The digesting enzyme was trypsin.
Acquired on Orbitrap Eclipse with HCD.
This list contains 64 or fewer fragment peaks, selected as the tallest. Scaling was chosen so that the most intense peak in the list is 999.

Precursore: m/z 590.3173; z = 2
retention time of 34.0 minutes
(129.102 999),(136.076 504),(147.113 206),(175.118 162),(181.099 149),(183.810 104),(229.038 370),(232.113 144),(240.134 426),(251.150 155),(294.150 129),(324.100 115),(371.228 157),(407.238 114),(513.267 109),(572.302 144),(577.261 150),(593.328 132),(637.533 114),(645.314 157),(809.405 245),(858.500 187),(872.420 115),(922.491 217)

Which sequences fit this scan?
EKLSESVLM(ox)K
Conf.: high

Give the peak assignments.
129.102 is y1-H2O, 240.134 is b2-H2O, 809.405 is y7, 922.491 is y8, 147.113 is y1, 371.228 is b3, 593.328 is y5, 294.150 is y2

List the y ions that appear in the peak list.
y1, y2, y5, y7 and y8.

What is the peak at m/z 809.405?
For m/z 809.405, the assignment is y7: the last 7 residues (SESVLMK), charge 1+.